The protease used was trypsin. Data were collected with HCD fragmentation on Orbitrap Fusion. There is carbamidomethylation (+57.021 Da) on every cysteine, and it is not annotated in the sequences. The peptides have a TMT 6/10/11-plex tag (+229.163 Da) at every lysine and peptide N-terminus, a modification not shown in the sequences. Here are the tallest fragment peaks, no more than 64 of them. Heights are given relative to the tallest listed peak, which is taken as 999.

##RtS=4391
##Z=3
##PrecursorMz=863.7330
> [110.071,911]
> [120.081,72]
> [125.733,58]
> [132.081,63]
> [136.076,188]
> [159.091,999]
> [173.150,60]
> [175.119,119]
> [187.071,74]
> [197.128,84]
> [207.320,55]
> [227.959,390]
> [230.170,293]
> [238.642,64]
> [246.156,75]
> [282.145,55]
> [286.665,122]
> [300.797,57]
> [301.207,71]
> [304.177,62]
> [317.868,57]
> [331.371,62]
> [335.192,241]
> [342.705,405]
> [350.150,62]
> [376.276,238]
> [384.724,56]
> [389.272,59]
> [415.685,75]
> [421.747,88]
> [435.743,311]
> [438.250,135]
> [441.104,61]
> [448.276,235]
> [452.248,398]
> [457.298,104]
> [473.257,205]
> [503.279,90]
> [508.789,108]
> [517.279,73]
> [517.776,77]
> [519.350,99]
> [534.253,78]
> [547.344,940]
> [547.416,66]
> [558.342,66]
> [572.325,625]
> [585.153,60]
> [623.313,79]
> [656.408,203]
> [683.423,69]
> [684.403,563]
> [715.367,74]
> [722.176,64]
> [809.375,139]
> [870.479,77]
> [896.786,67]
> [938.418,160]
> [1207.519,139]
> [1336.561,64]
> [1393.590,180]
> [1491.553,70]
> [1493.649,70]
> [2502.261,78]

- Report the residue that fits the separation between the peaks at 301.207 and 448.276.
  The spacing of 147.069 matches phenylalanine (F), whose residue mass is 147.068.

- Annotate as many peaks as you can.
    175.119 y(1)+
  246.156 y(2)+
  623.313 y(5)+
  809.375 y(7)+
  938.418 y(8)+
  301.207 b(1)+
  448.276 b(2)+
  547.344 b(3)+
  684.403 b(4)+
  342.705 b(4)++
  870.479 b(5)+
  435.743 b(5)++
  517.279 b(6)++
  1207.519 y(11)-CH4SO+
  1336.561 y(12)-CH4SO+
  1393.590 y(13)-CH4SO+
  519.350 a(3)+
  656.408 a(4)+
  187.071 int GE
  350.150 int WY
  110.071 imm(H)
  120.081 imm(F)
  136.076 imm(Y)
  159.091 imm(W)
  230.170 tag ion
  517.776 b(6)++ isotope

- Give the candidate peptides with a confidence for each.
  1. AFVHWYVGEGM(ox)EEGEFTEAR (99%)

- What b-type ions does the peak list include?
  b1, b2, b3, b4, b5 and b6.

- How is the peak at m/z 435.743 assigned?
  The identity of the m/z 435.743 peak is b(5)++: the first 5 residues (AFVHW), charge 2+.